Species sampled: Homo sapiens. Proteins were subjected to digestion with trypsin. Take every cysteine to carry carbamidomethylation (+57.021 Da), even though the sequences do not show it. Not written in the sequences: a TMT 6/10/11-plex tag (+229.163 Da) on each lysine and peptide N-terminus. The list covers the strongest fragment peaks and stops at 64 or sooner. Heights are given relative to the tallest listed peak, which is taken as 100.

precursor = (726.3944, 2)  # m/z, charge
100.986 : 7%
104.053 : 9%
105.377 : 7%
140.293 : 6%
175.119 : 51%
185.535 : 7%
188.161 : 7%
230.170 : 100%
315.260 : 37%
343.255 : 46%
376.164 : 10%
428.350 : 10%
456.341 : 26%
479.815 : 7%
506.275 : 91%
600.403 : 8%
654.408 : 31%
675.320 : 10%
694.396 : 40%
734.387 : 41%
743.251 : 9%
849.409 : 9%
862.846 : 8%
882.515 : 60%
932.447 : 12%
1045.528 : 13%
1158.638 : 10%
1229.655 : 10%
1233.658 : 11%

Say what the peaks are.
175.119 y1; 506.275 y4; 734.387 y6; 849.409 y7; 343.255 b1; 456.341 b2; 376.164 y3-NH3; 932.447 y8-CH4SO; 1045.528 y9-CH4SO; 882.515 b6-CH4SO; 315.260 a1; 428.350 a2; 694.396 precursor-CH4SO++; 104.053 M immonium; 230.170 intact tag

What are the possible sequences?
LLM[Oxidation]DLDISMR
Confidence: 99%

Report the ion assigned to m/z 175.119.
The signal at m/z 175.119 is annotated y1: the last residue (R), charge 1+.

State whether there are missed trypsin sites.
Zero missed sites.

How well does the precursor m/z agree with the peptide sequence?
The theoretical value, m/z 726.3936, yields a relative error of +1.1 ppm.

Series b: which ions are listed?
b1 and b2.